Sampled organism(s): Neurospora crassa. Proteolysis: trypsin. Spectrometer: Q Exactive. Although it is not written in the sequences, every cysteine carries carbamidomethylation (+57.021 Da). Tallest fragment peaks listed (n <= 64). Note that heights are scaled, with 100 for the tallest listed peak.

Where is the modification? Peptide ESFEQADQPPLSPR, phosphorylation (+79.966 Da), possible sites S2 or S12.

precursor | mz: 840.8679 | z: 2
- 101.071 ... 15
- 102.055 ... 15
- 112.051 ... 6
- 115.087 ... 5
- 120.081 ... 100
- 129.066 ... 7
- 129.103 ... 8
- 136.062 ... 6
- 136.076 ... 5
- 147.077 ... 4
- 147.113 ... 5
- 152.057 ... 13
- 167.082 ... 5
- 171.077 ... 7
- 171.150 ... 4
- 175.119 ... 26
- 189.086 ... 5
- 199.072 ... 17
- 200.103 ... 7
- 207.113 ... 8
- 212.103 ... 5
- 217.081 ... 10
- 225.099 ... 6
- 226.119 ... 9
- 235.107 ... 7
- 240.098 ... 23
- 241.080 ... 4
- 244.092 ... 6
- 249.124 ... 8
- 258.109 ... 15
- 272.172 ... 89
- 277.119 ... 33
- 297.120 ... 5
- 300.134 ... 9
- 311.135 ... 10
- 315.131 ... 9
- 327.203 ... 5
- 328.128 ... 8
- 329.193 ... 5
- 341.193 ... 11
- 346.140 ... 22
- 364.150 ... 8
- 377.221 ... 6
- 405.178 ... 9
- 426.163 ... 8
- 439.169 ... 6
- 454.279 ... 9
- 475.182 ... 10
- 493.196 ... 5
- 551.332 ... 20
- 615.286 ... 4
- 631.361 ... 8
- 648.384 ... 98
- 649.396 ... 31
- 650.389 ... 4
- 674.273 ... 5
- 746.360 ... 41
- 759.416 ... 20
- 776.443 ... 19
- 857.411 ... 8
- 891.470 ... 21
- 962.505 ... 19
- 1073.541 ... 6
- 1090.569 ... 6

The modification must be on S12, not on S2, to fit b2+ at 217.081, b3+ at 364.150 and y6+ at 746.360. The modification resides on S12; written in full, ESFEQADQPPLS[+79.9663]PR.

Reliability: 99%
Ion assignments:
101.071	immonium Q
102.055	a1+
120.081	immonium F
175.119	y1+
189.086	a2+
199.072	b2-H2O+
200.103	int(QA)
207.113	int(SF-CO)
217.081	b2+
226.119	int(QP)
235.107	int(SF)
240.098	int(EQ-H2O)
244.092	int(DQ)
249.124	int(FE-CO)
258.109	int(EQ)
272.172	y2+
277.119	int(FE)
315.131	int(QAD)
341.193	y3-H3PO4+
346.140	b3-H2O+
364.150	b3+
405.178	int(FEQ)
439.169	y3+
454.279	y4-H3PO4+
475.182	b4-H2O+
493.196	b4+
551.332	y5-H3PO4+
648.384	y6-H3PO4+
674.273	b6-H2O+
746.360	y6+
776.443	y7-H3PO4+
891.470	y8-H3PO4+
962.505	y9-H3PO4+
1090.569	y10-H3PO4+